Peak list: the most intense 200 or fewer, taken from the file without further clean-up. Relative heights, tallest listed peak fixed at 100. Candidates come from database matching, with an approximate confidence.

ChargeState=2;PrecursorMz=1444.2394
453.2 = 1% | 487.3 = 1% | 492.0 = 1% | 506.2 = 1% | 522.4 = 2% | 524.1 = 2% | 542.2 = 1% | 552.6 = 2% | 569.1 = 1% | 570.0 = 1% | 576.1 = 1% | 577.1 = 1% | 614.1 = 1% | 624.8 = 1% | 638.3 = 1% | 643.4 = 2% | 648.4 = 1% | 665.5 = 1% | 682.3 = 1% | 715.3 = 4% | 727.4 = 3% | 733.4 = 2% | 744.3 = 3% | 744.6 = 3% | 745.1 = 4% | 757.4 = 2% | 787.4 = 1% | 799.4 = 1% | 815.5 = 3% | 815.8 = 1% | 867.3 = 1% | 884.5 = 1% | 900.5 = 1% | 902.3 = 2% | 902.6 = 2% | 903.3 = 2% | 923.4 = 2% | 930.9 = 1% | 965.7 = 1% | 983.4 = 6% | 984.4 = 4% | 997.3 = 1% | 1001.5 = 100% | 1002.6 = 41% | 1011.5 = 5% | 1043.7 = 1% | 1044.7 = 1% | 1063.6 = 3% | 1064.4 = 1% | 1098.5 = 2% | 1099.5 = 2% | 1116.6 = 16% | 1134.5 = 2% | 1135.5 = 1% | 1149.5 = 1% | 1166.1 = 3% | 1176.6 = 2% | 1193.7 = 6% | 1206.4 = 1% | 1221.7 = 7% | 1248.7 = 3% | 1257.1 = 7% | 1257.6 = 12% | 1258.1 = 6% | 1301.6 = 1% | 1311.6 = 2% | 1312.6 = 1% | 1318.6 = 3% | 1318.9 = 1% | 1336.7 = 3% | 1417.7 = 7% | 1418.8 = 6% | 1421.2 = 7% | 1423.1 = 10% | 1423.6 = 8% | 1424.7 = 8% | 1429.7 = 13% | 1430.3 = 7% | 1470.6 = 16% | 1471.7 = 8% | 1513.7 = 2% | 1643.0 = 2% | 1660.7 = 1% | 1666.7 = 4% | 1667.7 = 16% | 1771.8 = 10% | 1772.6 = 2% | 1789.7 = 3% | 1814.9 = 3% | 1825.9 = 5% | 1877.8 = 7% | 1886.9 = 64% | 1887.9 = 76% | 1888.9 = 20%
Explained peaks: 744.6 y7, 815.5 y8, 902.6 y9, 1001.5 y10, 1116.6 y11, 1470.6 y14, 1666.7 y16, 1257.6 y24++, 715.3 b7, 1011.5 b10, 1221.7 b12, 1318.6 b13, 1417.7 b14, 1771.8 b17, 1886.9 b18, 1193.7 a12, 1002.6 y10 isotope, 1418.8 b14 isotope, 1471.7 y14 isotope, 1887.9 b18 isotope
Top hit: SGTELARAPQPLPVPQEDVSAPAAGSWR 0.90
Formula: C126H199N37O41 | Explained intensity: 65% | From protein: Carboxysome shell protein (BAE27_10680, A0A1E7YL28) | Position in protein: 715-742 | Measured neutral mass: 2886.464 Da | Residues the ladder does not order: S1-E4, L5-R7, A8-Q10, P11-L12, P15-E17, P22-R28

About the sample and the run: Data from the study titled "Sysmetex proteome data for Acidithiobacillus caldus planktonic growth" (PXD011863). The sample was obtained from Acidithiobacillus caldus. Sample details: material: planktonic cells. Cleavage enzyme: trypsin. The instrument was LTQ Orbitrap Elite. Fragment m/z values are accurate only to about 0.5.